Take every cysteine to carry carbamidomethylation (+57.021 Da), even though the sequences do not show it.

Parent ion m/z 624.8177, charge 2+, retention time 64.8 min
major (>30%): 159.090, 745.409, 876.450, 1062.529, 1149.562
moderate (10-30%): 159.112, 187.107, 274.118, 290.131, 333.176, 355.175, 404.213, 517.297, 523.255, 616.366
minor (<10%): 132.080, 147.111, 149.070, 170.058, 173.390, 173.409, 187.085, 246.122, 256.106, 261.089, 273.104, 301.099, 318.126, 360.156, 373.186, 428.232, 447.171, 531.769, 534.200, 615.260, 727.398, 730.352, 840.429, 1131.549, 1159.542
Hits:
1. VSWMEVLAGEK, 99%
Modifications: none
Monoisotopic mass: 1247.6220 Da
Matched intensity: 93%
Bonds covered: 9 of 10
Species: Ferrimicrobium acidiphilum
Neutral mass: 1247.621 Da
Fragment matches: y1 = 147.111, y3 = 333.176, y4 = 404.213, y5 = 517.297, y6 = 616.366, y7 = 745.409, y8 = 876.450, y9 = 1062.529, y9++ = 531.769, y10 = 1149.562, b2 = 187.107, b3 = 373.186, y7-H2O = 727.398, y9-NH3++ = 523.255, y10-H2O = 1131.549, b3-H2O = 355.175, b5-H2O = 615.260, a2 = 159.112, int SW-CO = 246.122, int SW-H2O = 256.106, int ME = 261.089, int SW = 274.118, int WM-CO = 290.131, int WM = 318.126, int MEV = 360.156, int WME = 447.171, int SWME = 534.200, Imm-W = 159.090

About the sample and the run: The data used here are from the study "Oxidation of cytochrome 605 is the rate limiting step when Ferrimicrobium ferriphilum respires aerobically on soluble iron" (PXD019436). This one is from Ferrimicrobium acidiphilum DSM 19497. Conditions of this sample: run type: fraction series; strain: DSM 19497; material: cells; fraction: basic reverse phase fraction 01. Peptides were generated by digestion with trypsin. Tandem mass spectra were obtained on Orbitrap Fusion by means of HCD fragmentation.